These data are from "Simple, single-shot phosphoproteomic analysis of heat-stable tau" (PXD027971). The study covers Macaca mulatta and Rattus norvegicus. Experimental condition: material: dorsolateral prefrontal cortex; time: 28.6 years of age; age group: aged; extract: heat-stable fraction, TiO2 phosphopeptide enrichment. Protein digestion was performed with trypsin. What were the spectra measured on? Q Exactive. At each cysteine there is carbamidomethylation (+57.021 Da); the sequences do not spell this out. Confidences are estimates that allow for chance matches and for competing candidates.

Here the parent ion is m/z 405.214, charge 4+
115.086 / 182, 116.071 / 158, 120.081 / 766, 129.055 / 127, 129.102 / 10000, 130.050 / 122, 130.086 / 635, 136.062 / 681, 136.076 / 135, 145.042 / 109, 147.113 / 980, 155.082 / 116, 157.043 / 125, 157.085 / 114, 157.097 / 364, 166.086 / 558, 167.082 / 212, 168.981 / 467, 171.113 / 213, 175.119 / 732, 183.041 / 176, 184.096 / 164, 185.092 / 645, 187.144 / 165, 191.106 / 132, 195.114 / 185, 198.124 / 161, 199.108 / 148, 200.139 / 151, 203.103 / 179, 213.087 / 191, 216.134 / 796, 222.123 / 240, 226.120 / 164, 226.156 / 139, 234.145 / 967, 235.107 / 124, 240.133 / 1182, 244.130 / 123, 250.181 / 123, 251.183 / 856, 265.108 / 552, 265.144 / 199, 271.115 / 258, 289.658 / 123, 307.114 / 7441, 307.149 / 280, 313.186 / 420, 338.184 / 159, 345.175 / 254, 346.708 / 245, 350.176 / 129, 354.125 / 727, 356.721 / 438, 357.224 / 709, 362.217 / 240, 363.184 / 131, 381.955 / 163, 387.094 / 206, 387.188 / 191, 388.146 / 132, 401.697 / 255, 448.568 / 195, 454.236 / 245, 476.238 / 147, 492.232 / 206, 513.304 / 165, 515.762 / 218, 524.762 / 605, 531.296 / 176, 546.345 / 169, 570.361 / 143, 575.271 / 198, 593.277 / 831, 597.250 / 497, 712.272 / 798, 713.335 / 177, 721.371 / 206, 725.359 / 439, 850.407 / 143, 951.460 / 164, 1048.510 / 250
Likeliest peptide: EKPSKPTEKTEESK - secure, 99%
Matched intensity: 42%; Bonds covered: 10 of 13; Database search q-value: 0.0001; Measured neutral mass: 1616.827 Da; Stretches of unproven order: E1-K2, P3-K5
Peaks accounted for: y1 = 147.113, y2 = 234.145, y3 = 363.184, y4 = 492.232, y5 = 593.277, y6 = 721.371, y7 = 850.407, y8 = 951.460, y8 2+ = 476.238, y9 = 1048.510, y9 2+ = 524.762, y9 3+ = 350.176, y12 3+ = 454.236, y1-H2O = 129.102, y1-NH3 = 130.086, y2-H2O = 216.134, y3-H2O = 345.175, y5-H2O = 575.271, y9-H2O 2+ = 515.762, b2-H2O = 240.133